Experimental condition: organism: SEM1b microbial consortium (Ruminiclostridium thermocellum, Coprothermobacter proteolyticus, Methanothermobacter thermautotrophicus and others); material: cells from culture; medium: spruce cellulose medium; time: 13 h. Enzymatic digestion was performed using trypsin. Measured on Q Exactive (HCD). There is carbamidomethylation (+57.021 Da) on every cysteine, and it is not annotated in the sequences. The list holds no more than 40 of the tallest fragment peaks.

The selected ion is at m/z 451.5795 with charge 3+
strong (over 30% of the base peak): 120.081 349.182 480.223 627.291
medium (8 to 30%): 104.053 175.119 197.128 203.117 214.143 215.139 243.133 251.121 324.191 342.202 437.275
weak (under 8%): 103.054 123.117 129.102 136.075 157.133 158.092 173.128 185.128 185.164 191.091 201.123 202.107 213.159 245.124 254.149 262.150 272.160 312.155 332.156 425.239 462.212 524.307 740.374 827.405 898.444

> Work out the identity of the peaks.
175.12,y1 +R
262.15,y2 +S
349.18,y3 +S
480.22,y4 +M
627.29,y5 +F
740.37,y6 +L
827.41,y7 +S
898.44,y8 +A
243.13,b2 +EL
342.20,b3 +V
158.09,y1-NH3
245.12,y2-NH3
332.16,y3-NH3
462.21,y4-H2O
324.19,b3-H2O
437.28,b4-H2O
215.14,a2
157.13,internal LA-CO
173.13,internal SL-CO
185.13,internal LA
185.16,internal LV-CO
201.12,internal SL
213.16,internal LV
254.15,internal LAS-H2O
272.16,internal LAS
104.05,immonium M
120.08,immonium F

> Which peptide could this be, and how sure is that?
ELVLASLFMSSR
Confidence: 99%
Runners-up: none

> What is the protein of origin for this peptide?
D-3-phosphoglycerate dehydrogenase (Cthe_3035, A3DJV2, Acetivibrio thermocellus), residues 89 to 100.

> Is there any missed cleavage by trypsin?
None.